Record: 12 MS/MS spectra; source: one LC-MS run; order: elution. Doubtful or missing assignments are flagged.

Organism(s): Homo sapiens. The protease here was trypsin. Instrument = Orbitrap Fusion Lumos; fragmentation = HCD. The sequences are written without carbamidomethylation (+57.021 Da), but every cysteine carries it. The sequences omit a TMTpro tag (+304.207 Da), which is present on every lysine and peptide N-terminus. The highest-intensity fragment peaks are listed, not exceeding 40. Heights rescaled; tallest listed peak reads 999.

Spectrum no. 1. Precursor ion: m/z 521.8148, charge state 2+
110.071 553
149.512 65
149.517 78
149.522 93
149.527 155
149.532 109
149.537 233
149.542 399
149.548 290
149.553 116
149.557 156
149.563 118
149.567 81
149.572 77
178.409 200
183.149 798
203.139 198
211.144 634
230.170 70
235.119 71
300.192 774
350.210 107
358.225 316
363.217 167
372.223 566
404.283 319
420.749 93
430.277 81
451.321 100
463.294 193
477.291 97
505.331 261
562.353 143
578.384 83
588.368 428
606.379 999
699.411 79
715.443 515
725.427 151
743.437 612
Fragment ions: {"y2 +LA": 203.139, "y3 +P": 300.192, "b1 +V": 404.283, "b2 +T": 505.331, "b3 +T": 606.379, "b4 +H": 743.437, "b4++": 372.223, "b5++ +P": 420.749, "b6++ +L": 477.291, "b3-H2O": 588.368, "b4-H2O": 725.427, "b4-H2O++": 363.217, "a3": 578.384, "a4": 715.443, "int(PL-CO)": 183.149, "int(PL)": 211.144, "int(HP)": 235.119, "H immonium": 110.071}
Possible peptides:
- VTTHPLA: confident
Mass error: +0.7 ppm
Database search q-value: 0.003
Precursor neutral mass: 1041.615 Da
Order not shown by the fragments: none

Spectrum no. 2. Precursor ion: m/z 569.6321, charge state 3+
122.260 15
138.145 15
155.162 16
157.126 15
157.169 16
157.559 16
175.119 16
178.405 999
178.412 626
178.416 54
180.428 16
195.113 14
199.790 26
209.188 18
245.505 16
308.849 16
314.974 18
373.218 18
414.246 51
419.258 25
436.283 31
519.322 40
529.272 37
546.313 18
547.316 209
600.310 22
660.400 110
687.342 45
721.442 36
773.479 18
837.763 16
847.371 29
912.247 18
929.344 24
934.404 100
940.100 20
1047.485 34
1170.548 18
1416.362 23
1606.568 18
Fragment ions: {"y1 +R": 175.119, "y4 +GT[Dehydrated]V": 414.246, "y5 +D": 529.272, "y6 +A": 600.310, "y7 +S": 687.342, "y8 +C": 847.371, "y9 +S": 934.404, "y10 +L": 1047.485, "b1 +N": 419.258, "b2 +Q": 547.316, "b3 +L": 660.400, "b4 +L": 773.479, "a2": 519.322}
Possible peptides:
- NQLLSCSADGT[Dehydrated]VR: leaning
- NQLLSCSAD[Dehydrated]GTVR: doubtful
Too few site-determining ions to place the modification firmly.
Precursor neutral mass: 1705.874 Da

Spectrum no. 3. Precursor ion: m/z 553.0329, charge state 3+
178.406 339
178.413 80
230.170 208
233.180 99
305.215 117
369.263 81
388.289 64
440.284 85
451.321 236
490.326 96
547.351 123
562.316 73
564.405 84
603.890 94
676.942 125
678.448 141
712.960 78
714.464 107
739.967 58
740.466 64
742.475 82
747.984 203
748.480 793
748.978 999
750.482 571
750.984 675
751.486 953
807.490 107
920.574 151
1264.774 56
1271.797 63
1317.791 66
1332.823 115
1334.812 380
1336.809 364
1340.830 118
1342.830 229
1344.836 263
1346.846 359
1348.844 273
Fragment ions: {"y1 +K": 451.321, "y2 +I": 564.405, "y4 +GG": 678.448, "y5 +E": 807.490, "y6 +L": 920.574, "b1++ +K": 369.263, "b3++ +LE": 490.326, "b5++ +GG": 547.351, "b6++ +I": 603.890, "tag ion": 305.215}
Possible peptides:
- KLEGGIK: fairly confident
Mass error: +0.8 ppm
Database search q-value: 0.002
Precursor neutral mass: 1656.077 Da
Order not shown by the fragments: none

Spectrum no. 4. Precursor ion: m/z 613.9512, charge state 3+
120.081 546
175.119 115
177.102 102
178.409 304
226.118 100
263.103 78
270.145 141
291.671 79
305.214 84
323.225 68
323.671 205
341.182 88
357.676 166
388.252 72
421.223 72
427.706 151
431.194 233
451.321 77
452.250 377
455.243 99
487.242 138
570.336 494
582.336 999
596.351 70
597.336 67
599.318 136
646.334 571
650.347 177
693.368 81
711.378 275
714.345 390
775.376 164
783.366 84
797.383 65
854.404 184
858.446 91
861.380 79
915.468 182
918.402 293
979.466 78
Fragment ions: {"y1 +R": 175.119, "y3 +VM[Oxidation]": 421.223, "y5 +PQ": 646.334, "y5++": 323.671, "y6 +E": 775.376, "y8 +GF": 979.466, "b4": 861.380, "b5 +G": 918.402, "y5-CH4SO": 582.336, "y5-CH4SO++": 291.671, "y6-CH4SO": 711.378, "y7-CH4SO": 858.446, "y8-CH4SO": 915.468, "int(GFEP)": 431.194, "F immonium": 120.081, "tag ion": 305.214}
Possible peptides:
- M[Dioxidation]FDMGFEPQVM[Oxidation]R: leaning
- MFDM[Dioxidation]GFEPQVM[Oxidation]R: doubtful
Too few site-determining ions to place the modification firmly.
Precursor neutral mass: 1838.832 Da

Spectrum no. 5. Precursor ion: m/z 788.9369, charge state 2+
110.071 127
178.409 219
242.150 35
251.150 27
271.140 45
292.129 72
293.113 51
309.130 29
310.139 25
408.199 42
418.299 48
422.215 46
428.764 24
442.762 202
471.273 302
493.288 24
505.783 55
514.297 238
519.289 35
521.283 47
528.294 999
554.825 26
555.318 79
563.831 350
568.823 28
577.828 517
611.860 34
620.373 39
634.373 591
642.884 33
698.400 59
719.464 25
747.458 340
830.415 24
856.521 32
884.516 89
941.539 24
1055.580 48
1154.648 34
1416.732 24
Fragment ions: {"y2 +QY": 310.139, "y7": 830.415, "b1 +L": 418.299, "b3 +TD": 634.373, "b4 +I": 747.458, "b5 +H": 884.516, "b5++": 442.762, "b6 +G": 941.539, "b6++": 471.273, "b7 +N": 1055.580, "b7++": 528.294, "b8 +V": 1154.648, "b8++": 577.828, "b10++ +LQ": 698.400, "y2-H2O": 292.129, "y2-NH3": 293.113, "b7-H2O++": 519.289, "b8-H2O++": 568.823, "a4": 719.464, "a5": 856.521, "int(LQ)": 242.150, "int(IH)": 251.150, "int(GNV)": 271.140, "int(HGN)": 309.130, "int(HGNV)": 408.199, "int(IHGN)": 422.215, "H immonium": 110.071}
Possible peptides:
- LTDIHGNVLQY: confident
Mass error: +0.7 ppm
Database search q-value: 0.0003
Precursor neutral mass: 1575.859 Da
Order not shown by the fragments: T2-D3

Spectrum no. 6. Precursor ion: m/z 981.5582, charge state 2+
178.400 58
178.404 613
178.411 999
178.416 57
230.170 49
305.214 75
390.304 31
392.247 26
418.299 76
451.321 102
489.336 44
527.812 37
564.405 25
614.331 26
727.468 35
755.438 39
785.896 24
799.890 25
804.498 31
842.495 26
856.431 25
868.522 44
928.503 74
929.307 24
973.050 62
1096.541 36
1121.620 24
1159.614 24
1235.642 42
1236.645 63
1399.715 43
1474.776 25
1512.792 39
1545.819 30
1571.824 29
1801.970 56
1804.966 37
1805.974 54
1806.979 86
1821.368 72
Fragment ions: {"y1 +K": 451.321, "y2 +I": 564.405, "y3 +Y": 727.468, "y4 +D": 842.495, "y7 +STE": 1159.614, "b1 +L": 418.299, "b2 +A": 489.336, "b9": 1235.642, "a1": 390.304, "parent-NH3++": 973.050, "tag ion": 305.214, "b9 isotope": 1236.645}
Possible peptides:
- LASNLSTEDYIK: fairly confident
Mass error: +2.6 ppm
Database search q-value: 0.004
Precursor neutral mass: 1961.102 Da
Order not shown by the fragments: S3-L5, S6-E8

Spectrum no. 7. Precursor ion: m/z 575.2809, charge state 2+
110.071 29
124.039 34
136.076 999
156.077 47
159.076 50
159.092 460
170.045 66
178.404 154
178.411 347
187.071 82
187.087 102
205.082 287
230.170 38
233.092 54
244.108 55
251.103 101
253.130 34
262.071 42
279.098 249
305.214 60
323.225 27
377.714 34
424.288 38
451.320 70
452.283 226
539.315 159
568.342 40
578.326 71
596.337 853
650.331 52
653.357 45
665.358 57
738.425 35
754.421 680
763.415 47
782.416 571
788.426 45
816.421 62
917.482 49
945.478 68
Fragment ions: {"y2 +DA": 205.082, "b1 +F": 452.283, "b2 +S": 539.315, "b3 +G": 596.337, "b4 +W": 782.416, "b5 +Y": 945.478, "y2-H2O": 187.071, "b3-H2O": 578.326, "a1": 424.288, "a3": 568.342, "a4": 754.421, "a5": 917.482, "int(GW)": 244.108, "int(YD-CO)": 251.103, "int(YD)": 279.098, "Y immonium": 136.076, "W immonium": 159.092, "tag ion": 305.214}
Possible peptides:
- FSGWYDA: fairly confident
Mass error: +0.8 ppm
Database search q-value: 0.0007
Precursor neutral mass: 1148.547 Da
Order not shown by the fragments: D6-A7

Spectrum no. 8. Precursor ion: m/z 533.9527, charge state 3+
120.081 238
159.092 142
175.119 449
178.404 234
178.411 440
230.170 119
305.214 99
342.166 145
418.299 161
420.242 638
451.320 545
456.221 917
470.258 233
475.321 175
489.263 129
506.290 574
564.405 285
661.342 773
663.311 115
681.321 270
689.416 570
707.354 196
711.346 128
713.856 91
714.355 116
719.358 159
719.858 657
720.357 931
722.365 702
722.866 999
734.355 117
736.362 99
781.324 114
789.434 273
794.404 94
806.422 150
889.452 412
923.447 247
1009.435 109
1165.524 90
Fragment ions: {"y1 +R": 175.119, "y5": 661.342, "y7++ +LD[Cation:Na]": 456.221, "b1 +L": 418.299, "b2 +G": 475.321, "b4 +VD": 689.416, "y6-NH3": 781.324, "y8-NH3": 1009.435, "y10-NH3": 1165.524, "W immonium": 159.092, "tag ion": 305.214}
Possible peptides:
- LGVDLDAQTWR and a sodium ion in place of a proton (+21.982 Da), position not fixed by the fragments: fairly confident
Precursor neutral mass: 1598.836 Da

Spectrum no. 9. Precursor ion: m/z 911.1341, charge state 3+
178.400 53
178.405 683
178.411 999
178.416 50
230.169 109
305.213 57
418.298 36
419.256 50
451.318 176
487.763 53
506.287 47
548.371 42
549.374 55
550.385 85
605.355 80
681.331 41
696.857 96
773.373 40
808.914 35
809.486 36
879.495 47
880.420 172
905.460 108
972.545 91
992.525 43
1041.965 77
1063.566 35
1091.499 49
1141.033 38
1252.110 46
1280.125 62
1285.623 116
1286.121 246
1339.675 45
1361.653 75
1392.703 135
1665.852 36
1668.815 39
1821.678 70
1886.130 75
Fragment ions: -
Possible peptides: no reliable match
Precursor neutral mass: 2730.380 Da

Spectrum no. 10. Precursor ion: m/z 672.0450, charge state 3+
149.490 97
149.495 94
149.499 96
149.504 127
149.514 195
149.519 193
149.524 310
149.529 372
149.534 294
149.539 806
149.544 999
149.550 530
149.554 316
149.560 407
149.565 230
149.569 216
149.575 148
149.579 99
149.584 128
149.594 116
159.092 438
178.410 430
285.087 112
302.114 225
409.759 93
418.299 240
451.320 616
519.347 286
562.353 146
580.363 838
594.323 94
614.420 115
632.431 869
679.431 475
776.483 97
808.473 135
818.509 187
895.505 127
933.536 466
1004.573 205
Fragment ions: {"y1 +K": 451.320, "y2 +E": 580.363, "y3 +V": 679.431, "y4 +E": 808.473, "y5 +S": 895.505, "b1 +I": 418.299, "b2 +T": 519.347, "b3 +L": 632.431, "b4 +W": 818.509, "b5 +D": 933.536, "b6 +A": 1004.573, "y2-H2O": 562.353, "b3-H2O": 614.420, "int(WD)": 302.114, "W immonium": 159.092}
Possible peptides:
- ITLWDANSEVEK isolated at M+1: confident
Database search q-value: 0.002
Precursor neutral mass: 2013.113 Da (M+1 peak)
Order not shown by the fragments: none

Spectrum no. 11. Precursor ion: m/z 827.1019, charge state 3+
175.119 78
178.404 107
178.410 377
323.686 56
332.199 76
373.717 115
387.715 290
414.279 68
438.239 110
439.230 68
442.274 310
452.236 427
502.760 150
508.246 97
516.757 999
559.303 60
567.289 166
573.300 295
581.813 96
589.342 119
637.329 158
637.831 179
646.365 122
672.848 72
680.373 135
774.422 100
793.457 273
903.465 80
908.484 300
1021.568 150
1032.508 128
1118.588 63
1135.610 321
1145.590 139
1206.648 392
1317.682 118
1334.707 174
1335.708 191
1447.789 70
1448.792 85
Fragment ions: {"y1 +R": 175.119, "y3 +TY": 439.230, "y4 +Q": 567.289, "y5 +I": 680.373, "y6 +L": 793.457, "y7 +D": 908.484, "y8 +L": 1021.568, "y9 +N": 1135.610, "y10 +A": 1206.648, "y11 +Q": 1334.707, "y12 +L": 1447.789, "b1 +H": 442.274, "b2 +F": 589.342, "b3 +G": 646.365, "b3++": 323.686, "b4 +Q": 774.422, "b4++": 387.715, "b5 +E": 903.465, "b5++": 452.236, "b6 +E": 1032.508, "b6++": 516.757, "b7 +L": 1145.590, "b7++": 573.300, "b8++ +Q": 637.329, "b9++ +A": 672.848, "y9-NH3": 1118.588, "y9-H2O++": 559.303, "y11-NH3": 1317.682, "b6-NH3++": 508.246, "a1": 414.279, "b8++ isotope": 637.831, "y11 isotope": 1335.708, "y12 isotope": 1448.792}
Possible peptides:
- HFGQEELQANLDLIQTYR: confident
Mass error: +0.4 ppm
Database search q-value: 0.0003
Precursor neutral mass: 2478.284 Da
Order not shown by the fragments: T16-Y17

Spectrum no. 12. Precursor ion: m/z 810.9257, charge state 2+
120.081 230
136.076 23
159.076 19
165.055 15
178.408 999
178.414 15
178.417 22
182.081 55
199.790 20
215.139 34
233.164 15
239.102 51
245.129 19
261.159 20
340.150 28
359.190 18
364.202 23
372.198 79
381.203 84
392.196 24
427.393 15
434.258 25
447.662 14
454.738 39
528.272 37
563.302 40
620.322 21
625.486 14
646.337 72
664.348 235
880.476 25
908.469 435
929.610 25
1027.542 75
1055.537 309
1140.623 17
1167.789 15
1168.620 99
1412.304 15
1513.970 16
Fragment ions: {"y1 +Y": 182.081, "y2 +G": 239.102, "y3 +T": 340.150, "b1 +E": 434.258, "b2 +E": 563.302, "b3 +T": 664.348, "b5 +PF": 908.469, "b6 +F": 1055.537, "b7 +L": 1168.620, "b3-H2O": 646.337, "a5": 880.476, "a6": 1027.542, "a7": 1140.623, "int(TG)": 159.076, "int(LT)": 215.139, "int(FL-CO)": 233.164, "int(PF)": 245.129, "int(FL)": 261.159, "int(PFF)": 392.196, "F immonium": 120.081, "Y immonium": 136.076}
Possible peptides:
- EETPFFLLTGY: confident
Mass error: -2.4 ppm
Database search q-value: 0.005
Precursor neutral mass: 1619.837 Da
Order not shown by the fragments: P4-F5